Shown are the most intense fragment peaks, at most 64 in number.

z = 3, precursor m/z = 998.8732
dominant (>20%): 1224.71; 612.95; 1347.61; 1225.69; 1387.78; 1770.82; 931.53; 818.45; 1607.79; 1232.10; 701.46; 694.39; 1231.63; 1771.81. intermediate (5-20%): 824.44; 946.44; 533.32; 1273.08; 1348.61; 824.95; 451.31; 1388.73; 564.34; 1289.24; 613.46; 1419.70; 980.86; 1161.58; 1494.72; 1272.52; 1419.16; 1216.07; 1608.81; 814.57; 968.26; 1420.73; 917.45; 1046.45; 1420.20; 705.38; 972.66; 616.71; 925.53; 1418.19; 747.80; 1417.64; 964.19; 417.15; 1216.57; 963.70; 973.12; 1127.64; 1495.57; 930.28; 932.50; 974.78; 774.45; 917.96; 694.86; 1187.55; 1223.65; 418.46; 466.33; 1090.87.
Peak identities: 451.31: y1 +K(+304.21), 564.34: y2 +L, 701.46: y3 +H, 814.57: y4 +L, 1127.64: y7 +GQQ, 1224.71: y8 +P, 612.95: y8 2+, 1387.78: y9 +Y, 694.39: y9 2+, 824.44: y11 2+ +FI, 917.45: y13 2+ +AD, 1232.10: y19 2+, 1289.24: y20 2+ +N(+0.98), 418.46: b1 +(+304.21)-L, 533.32: b2 +N(+0.98), 705.38: b4 +GD, 818.45: b5 +I, 931.53: b6 +I, 466.33: b6 2+, 1046.45: b7 +D, 1161.58: b8 +D, 1347.61: b10 +AD, 1494.72: b11 +F, 747.80: b11 2+, 1607.79: b12 +I, 1770.82: b13 +Y, 1090.87: b17 2+, 1216.07: b19 2+ +LH, 1273.08: b20 2+ +L, 925.53: y5-NH3 or b14-H2O 2+, 932.50: b6 isotope, 1225.69: y8 isotope, 1348.61: b10 isotope, 1388.73: y9 isotope, 1495.57: b11 isotope, 1608.81: b12 isotope, 1771.81: b13 isotope
Call: (+304.21)-LN(+0.98)GDIIDDADFIYPGQQLHLK(+304.21) [98%]
Calculated monoisotopic mass: 2993.5995 Da; Error: -0.6 ppm; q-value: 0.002; Source protein: Putative secreted protein (KY5_3294c, A0A291Q9K9); Residues: 219-239

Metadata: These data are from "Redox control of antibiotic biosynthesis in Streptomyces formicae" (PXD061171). The sample was prepared from Streptomyces formicae. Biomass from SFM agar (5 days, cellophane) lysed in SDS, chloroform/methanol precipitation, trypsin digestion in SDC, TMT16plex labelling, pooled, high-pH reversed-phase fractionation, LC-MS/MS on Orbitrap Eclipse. Sample details: material: whole-cell biomass; medium: SFM agar; time: 5 days growth. Proteolysis: trypsin. Measured on Orbitrap Eclipse (CID). The fragment scans are low resolution (about ±0.5 m/z).